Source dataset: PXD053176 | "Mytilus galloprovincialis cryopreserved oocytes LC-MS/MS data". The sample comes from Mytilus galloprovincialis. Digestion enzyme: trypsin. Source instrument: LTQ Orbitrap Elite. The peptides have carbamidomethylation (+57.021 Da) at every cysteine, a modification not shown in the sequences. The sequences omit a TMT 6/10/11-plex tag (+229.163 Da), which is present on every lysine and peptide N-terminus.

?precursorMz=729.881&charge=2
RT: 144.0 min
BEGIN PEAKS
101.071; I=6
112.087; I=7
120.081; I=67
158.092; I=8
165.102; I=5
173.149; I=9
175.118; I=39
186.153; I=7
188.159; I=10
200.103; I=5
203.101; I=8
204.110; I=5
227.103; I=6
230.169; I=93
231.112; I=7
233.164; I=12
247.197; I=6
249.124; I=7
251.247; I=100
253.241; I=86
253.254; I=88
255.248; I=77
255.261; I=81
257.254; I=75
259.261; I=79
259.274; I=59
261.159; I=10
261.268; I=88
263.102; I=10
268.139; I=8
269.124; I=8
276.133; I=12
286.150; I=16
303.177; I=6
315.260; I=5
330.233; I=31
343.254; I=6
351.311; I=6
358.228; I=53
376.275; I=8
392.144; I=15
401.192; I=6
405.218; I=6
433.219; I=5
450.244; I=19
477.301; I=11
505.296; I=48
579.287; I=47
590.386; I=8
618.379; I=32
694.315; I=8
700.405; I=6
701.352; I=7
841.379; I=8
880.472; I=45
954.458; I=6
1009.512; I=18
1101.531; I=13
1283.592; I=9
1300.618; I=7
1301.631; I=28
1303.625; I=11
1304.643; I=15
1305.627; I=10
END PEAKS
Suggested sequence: QFIFDEFQR (high, 99%)
Mods: only the fixed ones
Molecular formula: C66[13C]4H100N15[15N]O18
Calculated monoisotopic mass: 1457.7506 Da
Matched intensity: 38%
Cleavages seen: 8 of 8
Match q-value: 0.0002
From protein: Uncharacterized protein (MGAL_10B076943, A0A8B6DNQ8)
Observed mass: 1457.747 Da
Order not fixed by the main ion series: none
Explained peaks: 230.169 whole tag, 120.081 imm(F), 358.228 b1, 505.296 b2, 579.287 y4, 880.472 b5, 175.118 y1, 618.379 b3, 330.233 a1, 450.244 y3, 1009.512 b6, 286.150 y2-NH3, 392.144 FDE internal, 1101.531 y8, 477.301 a2, 841.379 y6, 590.386 a3, 158.092 y1-NH3, 694.315 y5, 112.087 imm(R-NH3), 954.458 y7, 303.177 y2, 101.071 imm(Q), 433.219 y3-NH3